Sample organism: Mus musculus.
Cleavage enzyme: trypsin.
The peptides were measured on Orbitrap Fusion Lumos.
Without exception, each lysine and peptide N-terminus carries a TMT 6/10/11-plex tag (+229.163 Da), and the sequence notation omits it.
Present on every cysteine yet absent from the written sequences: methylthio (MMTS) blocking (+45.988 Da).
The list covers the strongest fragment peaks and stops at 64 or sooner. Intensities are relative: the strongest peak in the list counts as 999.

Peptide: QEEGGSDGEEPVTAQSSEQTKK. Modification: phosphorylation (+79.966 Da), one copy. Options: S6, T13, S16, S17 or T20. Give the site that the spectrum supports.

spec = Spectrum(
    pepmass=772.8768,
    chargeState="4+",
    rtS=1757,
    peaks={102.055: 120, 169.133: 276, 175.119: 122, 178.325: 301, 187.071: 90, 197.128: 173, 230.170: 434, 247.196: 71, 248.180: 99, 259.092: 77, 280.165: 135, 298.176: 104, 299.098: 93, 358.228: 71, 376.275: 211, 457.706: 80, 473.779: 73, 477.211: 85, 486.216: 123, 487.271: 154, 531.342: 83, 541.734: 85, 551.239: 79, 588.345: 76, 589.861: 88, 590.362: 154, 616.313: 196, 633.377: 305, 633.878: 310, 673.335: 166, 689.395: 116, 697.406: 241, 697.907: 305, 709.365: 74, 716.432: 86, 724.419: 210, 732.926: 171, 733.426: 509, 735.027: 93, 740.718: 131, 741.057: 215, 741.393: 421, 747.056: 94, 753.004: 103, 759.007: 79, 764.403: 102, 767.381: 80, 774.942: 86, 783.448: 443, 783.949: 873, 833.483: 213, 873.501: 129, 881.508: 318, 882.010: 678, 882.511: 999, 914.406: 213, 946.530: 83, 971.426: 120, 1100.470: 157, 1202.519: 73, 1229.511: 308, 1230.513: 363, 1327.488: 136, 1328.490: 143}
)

The modification is on S6: QEEGGS(ph)DGEEPVTAQSSEQTKK. The evidence from y(10)++ at 783.448, y(12)++ at 881.508 and b(10)+ at 1327.488 fits S6 and not T13. Judged by y(7)++ at 633.377, y(10)++ at 783.448 and y(12)++ at 881.508, the fit is to S6 and not to S16. With the modification on S6 there is a fit to y(7)++ at 633.377, y(10)++ at 783.448 and y(12)++ at 881.508; with it on S17 there is not.

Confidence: firm, 99%
Identified fragments: 102.055: immonium E; 230.170: intact tag; 280.165: int PVT-H2O; 298.176: int PVT; 358.228: b(1)+; 376.275: y(1)+; 487.271: b(2)+; 589.861: y(6)++; 616.313: b(3)+; 633.377: y(7)++; 633.878: y(7)++ isotope; 673.335: b(4)+; 697.406: y(8)++; 697.907: y(8)++ isotope; 732.926: y(9)++; 774.942: y(10)-NH3++; 783.448: y(10)++; 881.508: y(12)++; 914.406: b(7)-H3PO4+; 971.426: b(8)-H3PO4+; 1100.470: b(9)-H3PO4+; 1229.511: b(10)-H3PO4+; 1230.513: b(10)-H3PO4+ isotope; 1327.488: b(10)+; 1328.490: b(10)+ isotope